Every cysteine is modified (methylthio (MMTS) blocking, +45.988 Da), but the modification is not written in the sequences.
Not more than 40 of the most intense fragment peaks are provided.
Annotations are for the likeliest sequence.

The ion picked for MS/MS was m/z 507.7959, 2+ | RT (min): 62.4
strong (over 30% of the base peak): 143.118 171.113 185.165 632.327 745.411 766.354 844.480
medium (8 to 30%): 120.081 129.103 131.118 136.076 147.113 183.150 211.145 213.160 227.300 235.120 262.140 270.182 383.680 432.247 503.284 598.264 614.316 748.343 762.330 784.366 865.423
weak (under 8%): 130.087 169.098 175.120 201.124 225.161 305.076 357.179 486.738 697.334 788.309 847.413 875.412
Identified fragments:
* 147.11 = y1 +K
* 262.14 = y2 +D
* 432.25 = y4 +GL
* 503.28 = y5 +A
* 632.33 = y6 +E
* 745.41 = y7 +I
* 844.48 = y8 +V
* 171.11 = b2 +GI
* 270.18 = b3 +V
* 129.10 = y1-H2O
* 130.09 = y1-NH3
* 614.32 = y6-H2O
* 143.12 = a2
* 185.17 = internal IV-CO
* 213.16 = internal IV
* 357.18 = internal AGLD
Rank 1: GIVIEAGLDK
Chance of being right: 99%
Modifications: none; Calculated mass: 1013.5757 Da; Precursor mass error: +1.5 ppm; Matched intensity: 63%; Neutral mass: 1013.577 Da; Residues whose order the peaks leave open: G1-I2, G7-L8

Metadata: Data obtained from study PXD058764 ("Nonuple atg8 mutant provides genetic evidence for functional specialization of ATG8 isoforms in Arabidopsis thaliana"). The origin of the sample is Arabidopsis thaliana. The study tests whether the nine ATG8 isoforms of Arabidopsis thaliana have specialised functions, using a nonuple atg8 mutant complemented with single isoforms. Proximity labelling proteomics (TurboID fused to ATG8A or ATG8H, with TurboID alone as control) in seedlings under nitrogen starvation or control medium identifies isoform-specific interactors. Sample details: strain: Col-0; material: seedlings, 7-day-old; extract: streptavidin pull-down of biotinylated proteins, on-bead trypsin digest. The digest was prepared with trypsin. Fragmentation by HCD; spectra measured on Orbitrap Exploris 480.